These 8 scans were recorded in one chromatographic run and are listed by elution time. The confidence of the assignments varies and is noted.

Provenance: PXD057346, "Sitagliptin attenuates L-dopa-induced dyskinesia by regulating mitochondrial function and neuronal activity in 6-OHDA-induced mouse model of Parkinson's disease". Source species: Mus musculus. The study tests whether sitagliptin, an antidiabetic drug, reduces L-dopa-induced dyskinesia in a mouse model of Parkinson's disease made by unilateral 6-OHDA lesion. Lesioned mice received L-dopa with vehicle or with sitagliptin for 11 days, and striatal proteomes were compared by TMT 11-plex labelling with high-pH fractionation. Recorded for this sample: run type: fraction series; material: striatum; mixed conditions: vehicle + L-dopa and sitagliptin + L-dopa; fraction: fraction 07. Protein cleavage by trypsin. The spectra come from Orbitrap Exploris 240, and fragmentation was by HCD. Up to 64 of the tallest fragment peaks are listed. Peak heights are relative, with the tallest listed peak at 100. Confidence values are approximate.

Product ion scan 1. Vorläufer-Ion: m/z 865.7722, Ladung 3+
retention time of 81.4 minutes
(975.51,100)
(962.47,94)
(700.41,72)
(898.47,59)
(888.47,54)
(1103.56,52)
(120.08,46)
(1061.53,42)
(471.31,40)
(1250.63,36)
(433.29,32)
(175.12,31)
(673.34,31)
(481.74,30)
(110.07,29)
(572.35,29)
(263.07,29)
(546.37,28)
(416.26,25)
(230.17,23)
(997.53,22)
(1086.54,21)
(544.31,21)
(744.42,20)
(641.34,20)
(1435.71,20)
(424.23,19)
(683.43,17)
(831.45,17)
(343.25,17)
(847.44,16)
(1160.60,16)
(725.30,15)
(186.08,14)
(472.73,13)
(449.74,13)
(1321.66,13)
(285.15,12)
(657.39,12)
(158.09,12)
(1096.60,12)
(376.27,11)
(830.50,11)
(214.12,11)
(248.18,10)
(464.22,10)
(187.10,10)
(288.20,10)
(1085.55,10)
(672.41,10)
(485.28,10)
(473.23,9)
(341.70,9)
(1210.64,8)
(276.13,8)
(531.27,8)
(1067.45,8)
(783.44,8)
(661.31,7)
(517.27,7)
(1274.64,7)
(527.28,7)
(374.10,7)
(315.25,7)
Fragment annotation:
120.08,immonium F
158.09,y1-NH3
175.12,y1
186.08,internal NA
214.12,internal VN
230.17,intact tag
263.07,internal M(ox)D
276.13,internal FQ
285.15,internal VNA
288.20,y2
315.25,a1
343.25,b1
416.26,y4
471.31,b2
527.28,y5-NH3
544.31,y5
572.35,b3
657.39,y6
672.41,a4
700.41,b4
744.42,y7
783.44,b5-CH4SO
831.45,y8
847.44,b5
888.47,y9
898.47,b6-CH4SO
962.47,b6
975.51,y10
997.53,b7-CH4SO
1061.53,b7
1085.55,y11-H2O
1086.54,y11-NH3
1096.60,b8-CH4SO
1103.56,y11
1160.60,b8
1210.64,b9-CH4SO
1250.63,y12
1274.64,b9
1321.66,y13
1435.71,y14
Likeliest peptide: (tmt)-IQTQM(ox)DVVNAFQSGSSIQGALR
Probability correct: 99%
Elemental formula: C107[13C]4H184N31[15N]O37S
Calculated monoisotopic mass: 2594.3325 Da
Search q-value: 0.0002
Species: Mus musculus
Stretches of unproven order: G19-A20

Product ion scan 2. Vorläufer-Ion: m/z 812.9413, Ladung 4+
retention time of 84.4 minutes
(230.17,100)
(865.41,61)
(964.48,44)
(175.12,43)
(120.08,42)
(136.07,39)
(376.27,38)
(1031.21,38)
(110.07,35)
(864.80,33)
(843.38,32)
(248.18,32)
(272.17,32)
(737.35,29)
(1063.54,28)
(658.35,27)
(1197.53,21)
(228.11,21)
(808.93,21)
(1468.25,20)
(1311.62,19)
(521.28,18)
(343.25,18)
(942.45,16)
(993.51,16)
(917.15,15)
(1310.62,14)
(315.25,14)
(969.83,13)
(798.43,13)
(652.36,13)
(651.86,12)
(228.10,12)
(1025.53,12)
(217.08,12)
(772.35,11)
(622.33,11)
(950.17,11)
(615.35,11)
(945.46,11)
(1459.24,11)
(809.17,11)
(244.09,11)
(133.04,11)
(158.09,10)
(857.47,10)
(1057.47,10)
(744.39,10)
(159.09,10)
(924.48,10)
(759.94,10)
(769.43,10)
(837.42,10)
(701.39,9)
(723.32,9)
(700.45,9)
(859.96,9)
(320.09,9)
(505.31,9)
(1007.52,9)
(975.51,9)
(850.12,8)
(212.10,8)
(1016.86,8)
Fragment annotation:
158.09,y1-NH3
175.12,y1
230.17,intact tag
315.25,a1
343.25,b1
615.35,y5
651.86,b8++
652.36,b8++ isotope
658.35,b4
701.39,b9++
744.39,y6
857.47,y7
859.96,y13++
924.48,y14++
945.46,b7
1025.53,b22+++
Likeliest peptide: (tmt)-LEADGTEK(tmt)VEGSMTQK(tmt)LENVLNR
Probability correct: 90%
Elemental formula: C130[13C]12H241N34[15N]3O46S
Calculated monoisotopic mass: 3247.7691 Da
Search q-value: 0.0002
Species: Mus musculus
Stretches of unproven order: E2-D4, G5-E7, G11-K16, N19-N22

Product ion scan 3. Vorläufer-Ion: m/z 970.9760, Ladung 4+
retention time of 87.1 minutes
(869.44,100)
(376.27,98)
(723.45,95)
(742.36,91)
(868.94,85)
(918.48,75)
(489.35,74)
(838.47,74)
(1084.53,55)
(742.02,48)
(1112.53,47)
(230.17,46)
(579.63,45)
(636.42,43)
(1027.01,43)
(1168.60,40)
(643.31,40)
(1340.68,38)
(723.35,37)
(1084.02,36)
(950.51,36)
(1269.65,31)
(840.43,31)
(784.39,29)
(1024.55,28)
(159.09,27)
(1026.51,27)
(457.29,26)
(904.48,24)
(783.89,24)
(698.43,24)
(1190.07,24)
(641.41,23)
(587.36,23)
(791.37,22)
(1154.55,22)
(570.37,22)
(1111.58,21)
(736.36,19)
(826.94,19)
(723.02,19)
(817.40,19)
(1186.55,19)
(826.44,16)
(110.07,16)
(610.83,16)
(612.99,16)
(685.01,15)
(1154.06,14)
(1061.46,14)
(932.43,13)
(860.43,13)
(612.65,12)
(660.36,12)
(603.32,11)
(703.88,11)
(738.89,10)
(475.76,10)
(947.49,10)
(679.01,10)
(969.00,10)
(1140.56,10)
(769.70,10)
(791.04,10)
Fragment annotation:
110.07,immonium H
159.09,immonium W
230.17,intact tag
376.27,y1
457.29,b3
475.76,b8++
489.35,y2
570.37,b4
579.63,b15+++
610.83,b10++
612.65,b16+++
612.99,b16+++ isotope
636.42,y3
641.41,b5
660.36,b11++
698.43,b6
703.88,b12++
723.02,b19+++
723.35,b19+++ isotope
723.45,y4
742.02,b20+++
742.36,b20+++ isotope
783.89,b13++
784.39,b13++ isotope
791.04,b21+++
791.37,b21+++ isotope
838.47,y5
840.43,b14++
860.43,b15-NH3++
868.94,b15++
869.44,b15++ isotope
918.48,b16++
950.51,b8
969.00,b17++
1024.55,y6
1026.51,b18++
1027.01,b18++ isotope
1084.02,b19++
1084.53,b19++ isotope
1111.58,y7
1112.53,b20++
1168.60,y8
1269.65,y9
1340.68,y10
Likeliest peptide: (tmt)-AGVLAGHDNRVSC(cam)LGVTDDGM(ox)AVATGSWDSFLK(tmt)
Probability correct: 99%
Elemental formula: C161[13C]8H268N44[15N]2O54S2
Calculated monoisotopic mass: 3879.9290 Da
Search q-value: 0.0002
Stretches of unproven order: A1-V3, H7-D8, N9-R10, A22-V23

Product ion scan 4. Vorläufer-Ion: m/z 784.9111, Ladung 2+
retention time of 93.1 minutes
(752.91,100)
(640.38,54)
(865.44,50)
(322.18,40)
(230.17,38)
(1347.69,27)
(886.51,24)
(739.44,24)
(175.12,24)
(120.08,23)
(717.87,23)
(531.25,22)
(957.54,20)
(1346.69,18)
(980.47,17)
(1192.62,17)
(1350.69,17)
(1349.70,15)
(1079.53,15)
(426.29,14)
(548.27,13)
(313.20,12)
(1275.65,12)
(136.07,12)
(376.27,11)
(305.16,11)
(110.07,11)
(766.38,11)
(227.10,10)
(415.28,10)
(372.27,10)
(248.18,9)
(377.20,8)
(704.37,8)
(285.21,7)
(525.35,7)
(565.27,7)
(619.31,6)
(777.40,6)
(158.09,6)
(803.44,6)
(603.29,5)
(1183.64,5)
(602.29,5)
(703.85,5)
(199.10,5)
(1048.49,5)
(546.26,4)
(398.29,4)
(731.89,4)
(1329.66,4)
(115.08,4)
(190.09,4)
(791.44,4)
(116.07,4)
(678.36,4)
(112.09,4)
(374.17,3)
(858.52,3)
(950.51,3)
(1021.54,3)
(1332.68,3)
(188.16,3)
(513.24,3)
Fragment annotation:
112.09,immonium R-NH3
120.08,immonium F
158.09,y1-NH3
175.12,y1
230.17,intact tag
305.16,y2-NH3
322.18,y2
374.17,internal PEF
377.20,b1
426.29,b2-CH4SO
525.35,b3-CH4SO
531.25,y4-NH3
548.27,y4
602.29,y5-NH3
619.31,y5
640.38,b4-CH4SO
704.37,b4
739.44,b5-CH4SO
752.91,precursor-CH4SO++
766.38,y6
803.44,b5
865.44,y7
886.51,b6-CH4SO
950.51,b6
957.54,b7-CH4SO
980.47,y8
1021.54,b7
1079.53,y9
1183.64,b9-CH4SO
1192.62,y10
Likeliest peptide: (tmt)-M(ox)LVDVFAPEFR
Probability correct: 99%
Elemental formula: C70[13C]4H114N15[15N]O19S
Calculated monoisotopic mass: 1567.8271 Da
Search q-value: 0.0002
Species: Mus musculus
Stretches of unproven order: P8-E9

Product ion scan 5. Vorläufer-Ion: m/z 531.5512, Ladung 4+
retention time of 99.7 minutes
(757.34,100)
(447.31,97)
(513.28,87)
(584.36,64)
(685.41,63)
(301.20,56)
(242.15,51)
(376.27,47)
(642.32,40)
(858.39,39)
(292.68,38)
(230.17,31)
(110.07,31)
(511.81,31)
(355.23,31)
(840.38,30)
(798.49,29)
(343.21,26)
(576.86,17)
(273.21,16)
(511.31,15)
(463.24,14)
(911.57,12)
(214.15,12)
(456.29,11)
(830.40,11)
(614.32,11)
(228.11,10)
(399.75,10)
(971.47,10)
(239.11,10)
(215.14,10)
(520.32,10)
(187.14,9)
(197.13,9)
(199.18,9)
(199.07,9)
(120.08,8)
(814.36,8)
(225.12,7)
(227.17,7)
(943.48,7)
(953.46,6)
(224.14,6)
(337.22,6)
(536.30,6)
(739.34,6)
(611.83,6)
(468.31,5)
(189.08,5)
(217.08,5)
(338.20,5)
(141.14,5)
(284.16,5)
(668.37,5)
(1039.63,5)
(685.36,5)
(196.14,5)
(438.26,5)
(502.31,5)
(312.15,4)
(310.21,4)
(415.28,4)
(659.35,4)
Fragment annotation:
110.07,immonium H
187.14,internal TL-CO
189.08,internal DT-CO
197.13,internal TL-H2O
199.07,internal DT-H2O
199.18,internal LI-CO
214.15,internal IQ-CO
215.14,internal TL
217.08,internal DT
227.17,internal LI
230.17,intact tag
239.11,internal TH
242.15,internal IQ
273.21,a1
292.68,y3++
301.20,b1
343.21,y4++
355.23,internal LIQ
376.27,y1
399.75,y5++
447.31,y2
456.29,y6++
468.31,internal LIQL
511.31,y7-H2O++
511.81,y7-NH3++
513.28,b3
520.32,y7++
576.86,y8++
584.36,y3
614.32,a4
642.32,b4
685.41,y4
739.34,b5-H2O
757.34,b5
798.49,y5
830.40,a6
840.38,b6-H2O
858.39,b6
911.57,y6
943.48,a7
953.46,b7-H2O
971.47,b7
1039.63,y7
Likeliest peptide: (tmt)-APDEDTLIQLLTHAK(tmt)
Probability correct: 99%
Elemental formula: C89[13C]8H161N21[15N]2O29
Calculated monoisotopic mass: 2122.2040 Da
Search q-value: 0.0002
Species: Mus musculus
Stretches of unproven order: P2-D3

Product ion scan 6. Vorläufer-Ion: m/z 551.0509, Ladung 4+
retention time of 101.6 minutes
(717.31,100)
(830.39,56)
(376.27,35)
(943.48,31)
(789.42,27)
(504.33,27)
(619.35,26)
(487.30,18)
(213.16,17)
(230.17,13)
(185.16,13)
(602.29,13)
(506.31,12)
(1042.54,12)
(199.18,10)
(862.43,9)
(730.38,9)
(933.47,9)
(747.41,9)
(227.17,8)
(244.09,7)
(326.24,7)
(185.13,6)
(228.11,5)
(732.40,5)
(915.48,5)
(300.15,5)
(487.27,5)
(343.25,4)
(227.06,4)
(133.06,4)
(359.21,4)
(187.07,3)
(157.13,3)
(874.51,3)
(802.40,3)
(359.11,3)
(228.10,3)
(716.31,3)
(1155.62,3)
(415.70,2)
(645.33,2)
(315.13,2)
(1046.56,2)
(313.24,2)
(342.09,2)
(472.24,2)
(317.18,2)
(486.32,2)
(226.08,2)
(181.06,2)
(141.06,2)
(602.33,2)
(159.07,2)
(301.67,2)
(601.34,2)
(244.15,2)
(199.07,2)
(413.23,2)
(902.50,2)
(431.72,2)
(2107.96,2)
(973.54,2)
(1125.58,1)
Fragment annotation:
157.13,internal LA-CO
159.07,internal AD-CO
185.13,internal LA
185.16,internal LV-CO
187.07,internal AD
199.18,internal LL-CO
213.16,internal LV
227.17,internal LL
230.17,intact tag
244.09,internal QD
244.15,y2-NH3++
300.15,internal LAD
301.67,y3-NH3++
315.13,internal ADQ
326.24,internal LLV
359.11,internal QDD
359.21,b1
376.27,y1
413.23,internal LLAD
431.72,y5++
486.32,y2-H2O
487.27,b2
487.30,y2-NH3
504.33,y2
601.34,y3-H2O
602.29,b3
602.33,y3-NH3
619.35,y3
717.31,b4
730.38,y4-NH3
747.41,y4
802.40,a5
830.39,b5
862.43,y5
915.48,a6
933.47,y6
943.48,b6
1042.54,b7
1046.56,y7
1155.62,b8
Likeliest peptide: (tmt)-EQDDLLVLLADQDQK(tmt)
Probability correct: 99%
Elemental formula: C90[13C]8H163N21[15N]2O33
Calculated monoisotopic mass: 2200.1993 Da
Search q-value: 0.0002
Species: Mus musculus
Stretches of unproven order: none

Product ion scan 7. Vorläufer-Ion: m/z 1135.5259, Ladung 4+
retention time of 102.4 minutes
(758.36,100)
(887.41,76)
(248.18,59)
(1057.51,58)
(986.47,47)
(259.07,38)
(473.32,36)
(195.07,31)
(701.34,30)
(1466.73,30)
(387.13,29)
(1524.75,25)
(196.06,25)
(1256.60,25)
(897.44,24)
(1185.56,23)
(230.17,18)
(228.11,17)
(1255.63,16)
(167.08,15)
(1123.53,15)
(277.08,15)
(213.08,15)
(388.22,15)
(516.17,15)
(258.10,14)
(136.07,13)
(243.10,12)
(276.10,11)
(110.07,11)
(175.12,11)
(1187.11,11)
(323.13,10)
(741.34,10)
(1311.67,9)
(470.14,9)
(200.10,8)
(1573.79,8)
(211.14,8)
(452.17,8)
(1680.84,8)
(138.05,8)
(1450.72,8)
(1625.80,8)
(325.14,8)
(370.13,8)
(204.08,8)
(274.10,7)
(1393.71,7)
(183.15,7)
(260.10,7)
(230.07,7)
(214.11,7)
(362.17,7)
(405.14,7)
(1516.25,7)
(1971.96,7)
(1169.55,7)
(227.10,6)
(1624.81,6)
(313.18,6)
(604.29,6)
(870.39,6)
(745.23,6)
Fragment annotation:
110.07,immonium H
136.07,immonium Y
175.12,y1
230.17,intact tag
274.10,internal DAS
313.18,internal NVV
362.17,internal VFD
387.13,internal M(ox)QE-H2O
388.22,y3
405.14,internal M(ox)QE
604.29,y5
701.34,y6
741.34,y7-NH3
758.36,y7
887.41,y8
986.47,y9
1057.51,y10
1185.56,y11
1256.60,y12
1466.73,y14
1624.81,y16
1625.80,y16 isotope
Likeliest peptide: (tmt)-EM(ox)QENDASMQNVVFDYLHATAFQGTPLAQAVEGPSENVR
Probability correct: 65%
Next best: (tmt)-EMQENDASM(ox)QNVVFDYLHATAFQGTPLAQAVEGPSENVR 25%
Species: Mus musculus

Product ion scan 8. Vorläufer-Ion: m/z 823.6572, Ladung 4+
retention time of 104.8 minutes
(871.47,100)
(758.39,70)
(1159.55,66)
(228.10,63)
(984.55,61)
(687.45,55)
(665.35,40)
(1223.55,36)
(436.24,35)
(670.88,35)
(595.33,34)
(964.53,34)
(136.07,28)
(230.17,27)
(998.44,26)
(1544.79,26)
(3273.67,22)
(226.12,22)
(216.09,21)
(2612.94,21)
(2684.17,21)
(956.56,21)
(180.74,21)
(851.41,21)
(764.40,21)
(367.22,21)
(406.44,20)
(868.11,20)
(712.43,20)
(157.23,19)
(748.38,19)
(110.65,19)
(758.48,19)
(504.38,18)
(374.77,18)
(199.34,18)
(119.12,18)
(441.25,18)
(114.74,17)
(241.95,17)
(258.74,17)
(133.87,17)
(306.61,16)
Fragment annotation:
136.07,immonium Y
216.09,internal TN
226.12,y3++
230.17,intact tag
367.22,b1
436.24,b5++
595.33,b3
665.35,y5
758.39,b4
764.40,b11++
851.41,y7
871.47,b5
956.56,a6
984.55,b6
998.44,y8
1159.55,y10-CH4SO
1223.55,y10
Likeliest peptide: (tmt)-HLDYLIQATNETNVNIPQM(ox)ADTLFER
Probability correct: 90%
Elemental formula: C141[13C]4H228N37[15N]O47S
Calculated monoisotopic mass: 3290.6444 Da
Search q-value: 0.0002
Species: Mus musculus
Stretches of unproven order: L2-D3, Q7-E11, T12-I16, P17-Q18, A20-D21, T22-L23, F24-R26